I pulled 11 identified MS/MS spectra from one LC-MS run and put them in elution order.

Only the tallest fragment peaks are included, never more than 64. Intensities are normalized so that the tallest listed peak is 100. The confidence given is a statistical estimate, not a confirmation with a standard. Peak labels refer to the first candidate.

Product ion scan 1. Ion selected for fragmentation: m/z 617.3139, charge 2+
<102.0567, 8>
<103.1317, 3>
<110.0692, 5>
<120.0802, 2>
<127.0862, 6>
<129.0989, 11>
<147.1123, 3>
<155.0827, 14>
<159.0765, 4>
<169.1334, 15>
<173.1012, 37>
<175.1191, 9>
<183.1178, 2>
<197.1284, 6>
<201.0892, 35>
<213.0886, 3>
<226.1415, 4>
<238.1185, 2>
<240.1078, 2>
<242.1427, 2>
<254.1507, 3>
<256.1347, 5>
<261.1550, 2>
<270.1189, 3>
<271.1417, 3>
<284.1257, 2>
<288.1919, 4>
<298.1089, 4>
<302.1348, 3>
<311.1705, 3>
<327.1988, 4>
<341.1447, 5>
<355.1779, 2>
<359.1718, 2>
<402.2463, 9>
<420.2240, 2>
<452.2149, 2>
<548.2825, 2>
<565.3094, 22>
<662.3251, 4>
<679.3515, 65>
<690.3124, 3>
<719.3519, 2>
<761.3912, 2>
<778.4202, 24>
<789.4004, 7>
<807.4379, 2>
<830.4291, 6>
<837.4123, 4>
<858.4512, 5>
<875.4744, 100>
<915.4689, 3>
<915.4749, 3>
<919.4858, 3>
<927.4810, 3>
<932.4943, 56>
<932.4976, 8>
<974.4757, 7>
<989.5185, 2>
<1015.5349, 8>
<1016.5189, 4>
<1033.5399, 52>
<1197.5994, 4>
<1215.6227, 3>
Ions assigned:
175.12  y1 +R
402.25  y3 +NL
565.31  y4 +Y
679.35  y5 +N
778.42  y6 +V
875.47  y7 +P
932.49  y8 +G
1033.54  y9 +T
201.09  b2 +AE
302.13  b3 +T
548.28  y4-NH3
662.33  y5-NH3
761.39  y6-NH3
858.45  y7-NH3
915.47  y8-NH3
1015.53  y9-H2O
1016.52  y9-NH3
284.13  b3-H2O
341.14  b4-H2O
127.09  int. GP-CO
155.08  int. GP
159.08  int. TG
169.13  int. PV-CO
197.13  int. PV
254.15  int. GPV
311.17  int. PVN
Best hit: AETGPVNYNLR (confidence 99%)
Mass error: -1.4 ppm
Neutral mass: 1232.613 Da
Order not shown by the fragments: A1-E2, N9-L10

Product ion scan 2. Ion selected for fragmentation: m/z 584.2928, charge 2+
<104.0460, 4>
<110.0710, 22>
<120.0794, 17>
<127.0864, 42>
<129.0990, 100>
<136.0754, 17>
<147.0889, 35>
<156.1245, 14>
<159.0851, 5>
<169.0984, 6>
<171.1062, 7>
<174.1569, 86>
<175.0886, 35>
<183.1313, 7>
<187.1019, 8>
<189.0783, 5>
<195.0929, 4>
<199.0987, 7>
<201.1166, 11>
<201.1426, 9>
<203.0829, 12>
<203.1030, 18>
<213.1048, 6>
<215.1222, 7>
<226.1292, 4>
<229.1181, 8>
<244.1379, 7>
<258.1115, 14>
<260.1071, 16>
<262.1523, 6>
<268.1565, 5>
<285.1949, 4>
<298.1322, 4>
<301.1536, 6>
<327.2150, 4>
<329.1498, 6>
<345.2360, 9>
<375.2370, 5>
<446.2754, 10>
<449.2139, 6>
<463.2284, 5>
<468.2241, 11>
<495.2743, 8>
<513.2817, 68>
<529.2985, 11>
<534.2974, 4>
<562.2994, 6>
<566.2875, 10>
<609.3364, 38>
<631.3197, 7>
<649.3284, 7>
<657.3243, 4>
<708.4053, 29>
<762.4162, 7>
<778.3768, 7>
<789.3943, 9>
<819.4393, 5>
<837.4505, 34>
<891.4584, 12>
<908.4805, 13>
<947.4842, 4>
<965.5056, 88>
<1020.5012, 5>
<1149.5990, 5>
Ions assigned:
262.15  y2 +SR
375.24  y3 +I
446.28  y4 +A
609.34  y5 +Y
708.41  y6 +V
837.45  y7 +E
908.48  y8 +A
965.51  y9 +G
203.08  b2 +AM
260.11  b3 +G
244.14  y2-H2O
819.44  y7-H2O
891.46  y8-NH3
947.48  y9-H2O
175.09  a2
258.11  int. GAE
136.08  Y immonium
Best hit: AMGAEVYAISR (confidence 99%)
Mass error: -3.7 ppm
Neutral mass: 1166.571 Da
Order not shown by the fragments: A1-M2, S10-R11

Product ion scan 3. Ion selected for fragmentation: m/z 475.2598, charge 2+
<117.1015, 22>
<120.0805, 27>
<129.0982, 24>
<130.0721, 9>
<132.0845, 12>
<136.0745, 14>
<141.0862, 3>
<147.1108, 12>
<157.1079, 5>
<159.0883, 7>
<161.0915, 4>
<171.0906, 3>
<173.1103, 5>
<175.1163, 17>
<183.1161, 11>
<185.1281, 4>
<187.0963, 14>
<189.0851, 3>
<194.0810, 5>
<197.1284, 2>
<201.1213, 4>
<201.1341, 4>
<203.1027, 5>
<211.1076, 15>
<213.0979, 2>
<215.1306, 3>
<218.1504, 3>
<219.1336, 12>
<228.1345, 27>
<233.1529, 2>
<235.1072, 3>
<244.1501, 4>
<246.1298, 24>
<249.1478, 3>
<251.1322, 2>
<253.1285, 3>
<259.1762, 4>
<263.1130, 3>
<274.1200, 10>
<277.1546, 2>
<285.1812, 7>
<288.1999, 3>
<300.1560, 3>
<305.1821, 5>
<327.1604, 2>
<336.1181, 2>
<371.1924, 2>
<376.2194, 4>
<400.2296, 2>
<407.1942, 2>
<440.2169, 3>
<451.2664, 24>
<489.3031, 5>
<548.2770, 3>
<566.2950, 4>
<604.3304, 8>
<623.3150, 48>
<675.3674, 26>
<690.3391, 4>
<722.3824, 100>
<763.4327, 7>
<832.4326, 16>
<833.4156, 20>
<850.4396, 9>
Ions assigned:
175.12  y1 +R
288.20  y2 +L
451.27  y3 +Y
566.30  y4 +D
623.32  y5 +G
722.38  y6 +V
850.44  y7 +Q
228.13  b2 +VQ
157.11  y1-H2O
548.28  y4-H2O
832.43  y7-H2O
833.42  y7-NH3
211.11  b2-NH3
277.15  int. YL
336.12  int. GDY
136.07  Y immonium
Best hit: VQVGDYLR (confidence 99%)
Mass error: +2.3 ppm
Neutral mass: 948.505 Da
Order not shown by the fragments: none
Likely also present: SWADIASAK (2+), giving y2 218.15, b2 274.12, y3 305.18, y4 376.22, y5 489.30, y6 604.33, y7 675.37

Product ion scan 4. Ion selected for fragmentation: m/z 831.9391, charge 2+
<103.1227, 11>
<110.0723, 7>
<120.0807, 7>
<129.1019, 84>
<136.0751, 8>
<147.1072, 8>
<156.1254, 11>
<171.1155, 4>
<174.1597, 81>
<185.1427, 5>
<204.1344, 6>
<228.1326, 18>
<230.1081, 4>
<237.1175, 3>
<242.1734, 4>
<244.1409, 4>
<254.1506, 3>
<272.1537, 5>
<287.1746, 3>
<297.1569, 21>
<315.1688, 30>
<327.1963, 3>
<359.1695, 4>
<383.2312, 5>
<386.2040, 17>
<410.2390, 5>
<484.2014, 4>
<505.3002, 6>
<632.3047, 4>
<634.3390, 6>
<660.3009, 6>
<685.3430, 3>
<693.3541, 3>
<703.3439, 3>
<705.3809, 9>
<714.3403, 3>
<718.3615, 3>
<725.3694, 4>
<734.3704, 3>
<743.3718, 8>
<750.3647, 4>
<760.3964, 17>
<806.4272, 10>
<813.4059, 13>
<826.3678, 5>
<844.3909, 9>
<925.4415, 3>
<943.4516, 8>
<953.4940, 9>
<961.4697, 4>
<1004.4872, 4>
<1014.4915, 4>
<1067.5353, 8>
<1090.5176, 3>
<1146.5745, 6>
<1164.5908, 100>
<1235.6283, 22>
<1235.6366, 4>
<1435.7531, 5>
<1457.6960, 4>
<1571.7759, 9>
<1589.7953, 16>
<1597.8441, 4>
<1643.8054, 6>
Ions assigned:
204.13  y2 +GK
505.30  y5 +TTV
634.34  y6 +E
705.38  y7 +A
806.43  y8 +T
953.49  y9 +F
1067.54  y10 +N
1164.59  y11 +P
1235.63  y12 +A
1435.75  y14 +SL
718.36  y14++
228.13  b2 +IN
315.17  b3 +S
129.10  y1-H2O
1146.57  y11-H2O
297.16  b3-H2O
410.24  b4-H2O
693.35  b7-NH3
287.17  a3
359.17  int. PNF
386.20  int. NSLA
660.30  int. PNFTAE
120.08  F immonium
Best hit: INSLAPNFTAETTVGK (confidence 99%)
Mass error: +0.7 ppm
Neutral mass: 1661.864 Da
Order not shown by the fragments: I1-N2, T12-V14, G15-K16

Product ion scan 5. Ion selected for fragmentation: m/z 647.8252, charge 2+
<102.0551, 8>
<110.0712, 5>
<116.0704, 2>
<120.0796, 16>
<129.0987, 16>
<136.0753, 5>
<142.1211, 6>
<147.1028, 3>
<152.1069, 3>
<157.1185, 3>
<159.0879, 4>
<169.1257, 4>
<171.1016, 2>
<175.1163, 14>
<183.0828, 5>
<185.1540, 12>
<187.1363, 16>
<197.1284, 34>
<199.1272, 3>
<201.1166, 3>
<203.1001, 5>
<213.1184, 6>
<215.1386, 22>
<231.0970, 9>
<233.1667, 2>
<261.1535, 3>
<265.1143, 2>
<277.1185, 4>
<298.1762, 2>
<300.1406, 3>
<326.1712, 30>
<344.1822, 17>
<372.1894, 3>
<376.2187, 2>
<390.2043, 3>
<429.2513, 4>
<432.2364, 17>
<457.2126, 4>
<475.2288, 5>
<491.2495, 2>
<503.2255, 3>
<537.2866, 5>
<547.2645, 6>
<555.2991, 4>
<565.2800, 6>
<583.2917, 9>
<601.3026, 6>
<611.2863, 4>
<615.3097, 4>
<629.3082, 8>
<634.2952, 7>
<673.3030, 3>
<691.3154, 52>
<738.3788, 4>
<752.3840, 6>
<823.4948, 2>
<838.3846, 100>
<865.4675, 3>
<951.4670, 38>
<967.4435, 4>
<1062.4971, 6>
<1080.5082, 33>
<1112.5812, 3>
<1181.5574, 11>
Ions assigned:
175.12  y1 +R
432.24  y3 +WA
547.26  y4 +D
634.30  y5 +S
691.32  y6 +G
838.38  y7 +F
951.47  y8 +I
1080.51  y9 +E
1181.56  y10 +T
215.14  b2 +LT
344.18  b3 +E
673.30  y6-H2O
1062.50  y9-H2O
197.13  b2-H2O
326.17  b3-H2O
231.10  int. TE
372.19  int. EIF-H2O
390.20  int. EIF
491.25  int. TEIF
102.06  E immonium
120.08  F immonium
Best hit: LTEIFGSDWAR (confidence 99%)
Mass error: +0.4 ppm
Neutral mass: 1293.636 Da
Order not shown by the fragments: W9-A10

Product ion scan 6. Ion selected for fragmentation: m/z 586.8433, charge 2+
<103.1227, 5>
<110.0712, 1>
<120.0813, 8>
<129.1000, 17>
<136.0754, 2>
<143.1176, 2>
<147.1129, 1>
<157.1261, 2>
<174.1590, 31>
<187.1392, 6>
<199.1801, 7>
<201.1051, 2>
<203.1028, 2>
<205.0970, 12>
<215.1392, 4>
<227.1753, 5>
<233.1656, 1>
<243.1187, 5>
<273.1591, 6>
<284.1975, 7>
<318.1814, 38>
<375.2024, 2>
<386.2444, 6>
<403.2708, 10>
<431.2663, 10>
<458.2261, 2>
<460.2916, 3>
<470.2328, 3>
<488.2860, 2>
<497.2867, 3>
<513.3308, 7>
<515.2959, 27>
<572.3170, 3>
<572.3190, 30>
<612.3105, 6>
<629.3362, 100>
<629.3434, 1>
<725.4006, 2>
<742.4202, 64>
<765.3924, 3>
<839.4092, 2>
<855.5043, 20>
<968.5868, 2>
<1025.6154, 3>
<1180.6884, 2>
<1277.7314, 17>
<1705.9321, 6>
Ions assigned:
572.32  y6
629.34  y7 +G
742.42  y8 +I
855.50  y9 +L
968.59  y10 +L
1025.62  y11 +G
205.10  b2 +FG
318.18  b3 +L
431.27  b4 +L
612.31  y7-NH3
725.40  y8-NH3
403.27  a4
199.18  int. LL-CO
227.18  int. LL
284.20  int. GLL
120.08  F immonium
Best hit: FGLLIGPGGSVR (confidence 95%); alternatively FGLLIGGPGSVR (confidence 5%)
Two adjacent residues could be the other way round.
Mass error: +0.6 ppm
Neutral mass: 1171.672 Da
Order not shown by the fragments: P7-R12

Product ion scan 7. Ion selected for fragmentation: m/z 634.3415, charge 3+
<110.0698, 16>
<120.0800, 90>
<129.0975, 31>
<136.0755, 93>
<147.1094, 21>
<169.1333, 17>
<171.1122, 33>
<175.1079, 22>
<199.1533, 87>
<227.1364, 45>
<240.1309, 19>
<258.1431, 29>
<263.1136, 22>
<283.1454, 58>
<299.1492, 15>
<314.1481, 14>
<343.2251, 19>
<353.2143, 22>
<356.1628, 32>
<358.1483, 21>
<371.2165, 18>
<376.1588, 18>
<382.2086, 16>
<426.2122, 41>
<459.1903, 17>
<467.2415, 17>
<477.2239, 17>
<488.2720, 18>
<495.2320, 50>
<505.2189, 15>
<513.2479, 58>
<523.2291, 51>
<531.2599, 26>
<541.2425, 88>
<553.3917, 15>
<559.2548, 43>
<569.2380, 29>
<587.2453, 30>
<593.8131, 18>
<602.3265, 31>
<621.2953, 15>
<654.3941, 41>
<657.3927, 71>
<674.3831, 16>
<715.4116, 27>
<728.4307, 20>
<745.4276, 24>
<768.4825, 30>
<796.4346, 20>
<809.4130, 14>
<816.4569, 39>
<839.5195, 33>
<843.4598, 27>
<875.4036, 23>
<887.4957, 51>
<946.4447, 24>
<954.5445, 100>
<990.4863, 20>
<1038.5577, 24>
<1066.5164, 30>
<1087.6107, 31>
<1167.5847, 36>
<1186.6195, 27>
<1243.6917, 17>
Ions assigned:
657.39  y6
728.43  y7 +A
843.46  y8 +D
990.49  y9 +M[Oxidation]
1186.62  y11 +PV
593.81  y11++
602.33  b5
715.41  b6 +L
Best hit: LIEVM[Oxidation]LPVM[Oxidation]DAPSNLVK (confidence 90%)
Mass error: -1.2 ppm
Neutral mass: 1900.003 Da
Order not shown by the fragments: L1-M5, P7-V8, P12-K17

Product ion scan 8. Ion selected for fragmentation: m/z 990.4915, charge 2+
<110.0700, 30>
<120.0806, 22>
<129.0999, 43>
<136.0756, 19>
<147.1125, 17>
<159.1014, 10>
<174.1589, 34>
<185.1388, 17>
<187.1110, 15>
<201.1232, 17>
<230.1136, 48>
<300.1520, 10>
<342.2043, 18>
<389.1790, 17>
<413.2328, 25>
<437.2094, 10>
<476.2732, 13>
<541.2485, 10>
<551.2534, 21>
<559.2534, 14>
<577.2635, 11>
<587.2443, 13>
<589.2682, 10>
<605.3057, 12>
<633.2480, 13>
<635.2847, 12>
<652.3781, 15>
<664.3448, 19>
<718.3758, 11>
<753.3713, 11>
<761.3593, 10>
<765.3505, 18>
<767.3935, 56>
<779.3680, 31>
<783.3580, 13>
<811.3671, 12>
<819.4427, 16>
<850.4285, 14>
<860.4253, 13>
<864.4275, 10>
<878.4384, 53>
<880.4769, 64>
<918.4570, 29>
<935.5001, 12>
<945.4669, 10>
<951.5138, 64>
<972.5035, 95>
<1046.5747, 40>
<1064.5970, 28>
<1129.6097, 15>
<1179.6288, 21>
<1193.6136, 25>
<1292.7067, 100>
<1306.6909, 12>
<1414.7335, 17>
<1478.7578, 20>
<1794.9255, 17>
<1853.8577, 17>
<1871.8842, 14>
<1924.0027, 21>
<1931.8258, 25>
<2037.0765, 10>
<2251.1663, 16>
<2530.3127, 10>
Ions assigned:
147.11  y1 +K
476.27  y4 +SLE
605.31  y5 +E
819.44  y7 +TI
1046.57  y10 +GGL
1193.61  y11 +M[Oxidation]
1306.69  y12 +L
1478.76  y14 +GD
187.11  b2 +VS
1129.61  y11-CH4SO
Best hit: VSSDLGDLM[Oxidation]GGLTIESLEK (confidence 90%)
Mass error: -4.3 ppm
Neutral mass: 1978.968 Da
Order not shown by the fragments: V1-S2, S3-L5, G6-D7, G10-L12, T13-I14, S16-E18

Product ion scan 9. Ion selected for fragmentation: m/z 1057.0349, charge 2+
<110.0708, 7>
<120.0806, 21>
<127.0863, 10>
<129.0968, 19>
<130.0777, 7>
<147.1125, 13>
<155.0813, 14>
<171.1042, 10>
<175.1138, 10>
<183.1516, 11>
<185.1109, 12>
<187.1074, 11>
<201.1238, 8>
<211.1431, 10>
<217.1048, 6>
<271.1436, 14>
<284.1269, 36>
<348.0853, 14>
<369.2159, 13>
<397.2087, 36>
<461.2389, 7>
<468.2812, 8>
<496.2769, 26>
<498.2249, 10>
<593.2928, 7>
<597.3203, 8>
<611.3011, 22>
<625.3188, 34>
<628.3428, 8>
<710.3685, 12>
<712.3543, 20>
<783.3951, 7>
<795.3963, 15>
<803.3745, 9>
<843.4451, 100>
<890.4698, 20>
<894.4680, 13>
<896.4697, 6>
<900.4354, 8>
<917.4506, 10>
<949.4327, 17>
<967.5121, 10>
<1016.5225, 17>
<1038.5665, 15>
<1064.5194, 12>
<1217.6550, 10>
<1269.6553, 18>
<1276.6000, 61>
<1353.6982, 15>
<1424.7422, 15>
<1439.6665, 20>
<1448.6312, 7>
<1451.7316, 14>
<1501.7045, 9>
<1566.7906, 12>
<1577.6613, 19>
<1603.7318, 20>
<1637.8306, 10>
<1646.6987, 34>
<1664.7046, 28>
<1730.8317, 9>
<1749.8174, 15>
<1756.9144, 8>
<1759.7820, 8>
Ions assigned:
628.34  y5
890.47  y7 +YV
1217.66  y10 +DLV
1451.73  y12 +SF
1566.79  y13 +D
1637.83  y14 +A
120.08  F immonium
Best hit: AVFSAADSFDLVYVENPIR (confidence 90%)
Mass error: +1.2 ppm
Neutral mass: 2112.055 Da
Order not shown by the fragments: A1-A5, S8-F9, D10-V12, Y13-V14, E15-R19

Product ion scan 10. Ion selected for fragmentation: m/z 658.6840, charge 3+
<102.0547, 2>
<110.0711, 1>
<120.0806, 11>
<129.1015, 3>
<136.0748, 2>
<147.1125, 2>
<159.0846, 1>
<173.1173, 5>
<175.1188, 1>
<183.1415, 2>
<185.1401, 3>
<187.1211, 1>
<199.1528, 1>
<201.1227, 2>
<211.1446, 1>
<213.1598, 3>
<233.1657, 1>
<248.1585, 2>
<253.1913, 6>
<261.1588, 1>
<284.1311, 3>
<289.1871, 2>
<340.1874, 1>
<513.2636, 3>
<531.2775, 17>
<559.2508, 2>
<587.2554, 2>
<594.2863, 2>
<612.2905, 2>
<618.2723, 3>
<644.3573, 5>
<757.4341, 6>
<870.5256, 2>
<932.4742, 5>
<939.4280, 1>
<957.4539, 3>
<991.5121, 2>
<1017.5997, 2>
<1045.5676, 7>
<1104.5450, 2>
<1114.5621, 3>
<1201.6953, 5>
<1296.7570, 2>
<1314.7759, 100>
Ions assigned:
147.11  y1 +K
248.16  y2 +T
531.28  y5 +PGE
644.36  y6 +I
757.43  y7 +L
870.53  y8 +I
1017.60  y9 +F
618.27  b7
957.45  b10 +PIE
129.10  y1-H2O
513.26  y5-H2O
939.43  b10-H2O
340.19  int. PIE
102.05  E immonium
120.08  F immonium
Best hit: TAGSSVDPIEFILIPGETK (confidence 90%)
Mass error: -2.8 ppm
Neutral mass: 1973.030 Da
Order not shown by the fragments: T1-D7, P8-E10, P15-E17

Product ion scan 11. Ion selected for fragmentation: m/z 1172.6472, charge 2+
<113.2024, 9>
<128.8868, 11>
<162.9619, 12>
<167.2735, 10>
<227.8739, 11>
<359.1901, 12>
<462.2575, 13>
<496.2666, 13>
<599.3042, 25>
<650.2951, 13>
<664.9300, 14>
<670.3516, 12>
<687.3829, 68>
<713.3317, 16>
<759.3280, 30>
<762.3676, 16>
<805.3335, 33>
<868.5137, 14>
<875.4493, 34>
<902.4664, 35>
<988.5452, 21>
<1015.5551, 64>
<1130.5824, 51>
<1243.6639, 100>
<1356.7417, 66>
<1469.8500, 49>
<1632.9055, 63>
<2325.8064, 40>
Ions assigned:
687.38  y7
902.47  y9 +NT
1015.56  y10 +L
1130.58  y11 +D
1243.66  y12 +L
1356.74  y13 +I
1469.85  y14 +L
1632.91  y15 +Y
599.30  b6
875.45  b8 +IY
988.55  b9 +L
670.35  y7-NH3
359.19  int. ASIS
Best hit: LLDEAGIYLILDLNTPGASISR (confidence 90%)
Mass error: +4.8 ppm
Neutral mass: 2343.280 Da
Order not shown by the fragments: L1-G6, N14-T15, P16-R22

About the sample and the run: The proteins were cleaved with trypsin.